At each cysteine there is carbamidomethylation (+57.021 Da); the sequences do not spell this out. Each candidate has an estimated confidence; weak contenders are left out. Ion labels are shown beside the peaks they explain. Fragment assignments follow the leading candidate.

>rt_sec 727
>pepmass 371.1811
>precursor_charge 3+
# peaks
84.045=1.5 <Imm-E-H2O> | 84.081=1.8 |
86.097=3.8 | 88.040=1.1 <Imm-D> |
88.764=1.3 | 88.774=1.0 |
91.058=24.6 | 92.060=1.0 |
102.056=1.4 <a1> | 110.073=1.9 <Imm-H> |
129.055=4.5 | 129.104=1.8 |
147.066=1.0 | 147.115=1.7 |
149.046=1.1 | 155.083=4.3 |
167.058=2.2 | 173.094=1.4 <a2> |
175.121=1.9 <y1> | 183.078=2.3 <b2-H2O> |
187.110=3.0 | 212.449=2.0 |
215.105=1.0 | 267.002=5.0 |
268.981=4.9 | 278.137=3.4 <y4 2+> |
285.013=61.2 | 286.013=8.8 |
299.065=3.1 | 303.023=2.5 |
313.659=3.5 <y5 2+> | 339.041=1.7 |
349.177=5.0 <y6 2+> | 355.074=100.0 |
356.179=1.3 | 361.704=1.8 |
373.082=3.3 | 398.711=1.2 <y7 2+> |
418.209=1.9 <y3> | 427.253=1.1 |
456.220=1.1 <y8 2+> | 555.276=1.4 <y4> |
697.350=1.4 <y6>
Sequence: EADVAAHQDR
Certainty: strong, 90%
Next best: none close
Error: +14.4 ppm
Intensity explained: 11%
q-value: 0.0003
Organism: Homo sapiens
Cleavage: one end was not made by the enzyme

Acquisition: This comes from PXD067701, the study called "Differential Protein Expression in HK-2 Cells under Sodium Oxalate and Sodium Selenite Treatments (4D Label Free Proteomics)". Sample: Homo sapiens. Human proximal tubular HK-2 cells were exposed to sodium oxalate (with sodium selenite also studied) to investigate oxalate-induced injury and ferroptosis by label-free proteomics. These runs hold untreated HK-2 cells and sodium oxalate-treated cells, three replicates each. Digestion: trypsin. Instrument and fragmentation method: Q Exactive, HCD.